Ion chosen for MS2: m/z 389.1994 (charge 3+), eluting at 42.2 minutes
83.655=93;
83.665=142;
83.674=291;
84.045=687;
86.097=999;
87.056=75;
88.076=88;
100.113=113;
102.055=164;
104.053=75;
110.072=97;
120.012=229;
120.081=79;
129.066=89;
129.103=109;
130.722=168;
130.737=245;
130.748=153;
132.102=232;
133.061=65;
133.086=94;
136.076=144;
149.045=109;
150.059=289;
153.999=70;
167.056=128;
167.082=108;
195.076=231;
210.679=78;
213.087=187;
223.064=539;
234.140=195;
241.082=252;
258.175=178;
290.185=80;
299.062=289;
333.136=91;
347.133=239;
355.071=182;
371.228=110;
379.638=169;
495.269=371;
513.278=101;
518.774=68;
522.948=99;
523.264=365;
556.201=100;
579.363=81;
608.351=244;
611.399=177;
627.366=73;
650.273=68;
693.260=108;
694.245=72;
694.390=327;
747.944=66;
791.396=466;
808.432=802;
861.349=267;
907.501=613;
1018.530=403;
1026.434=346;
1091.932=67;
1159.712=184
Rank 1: EEVNDKRYL (secure, 99%)
Modified residues: none; Chemical formula: C50H80N14O18; Theoretical neutral mass: 1164.5775 Da; Error: -1.0 ppm; Bonds covered: 6 of 8; From protein: Polycomb complex protein BMI-1 (BMI1, P35226); Observed mass: 1164.576 Da; Order not fixed by the main ion series: K6-Y8
Assignments:
E-H2O immonium: 84.045
L/I immonium: 86.097
N immonium: 87.056
a1: 102.055
y1: 132.102
Y immonium: 136.076
b2-H2O: 241.082
y4++: 290.185
y8++: 518.774
y4: 579.363
y5: 694.390
y6: 808.432
y7: 907.501
y8-H2O: 1018.530

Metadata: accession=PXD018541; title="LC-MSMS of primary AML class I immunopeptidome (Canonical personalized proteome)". Taxonomy: Homo sapiens. Recorded for this sample: material: xenograft tumor from NSG mouse; clinical group: acute myeloid leukemia; extract: MHC class I peptides. No digest: the peptides were measured without adding a protease. Acquisition was done on Q Exactive HF.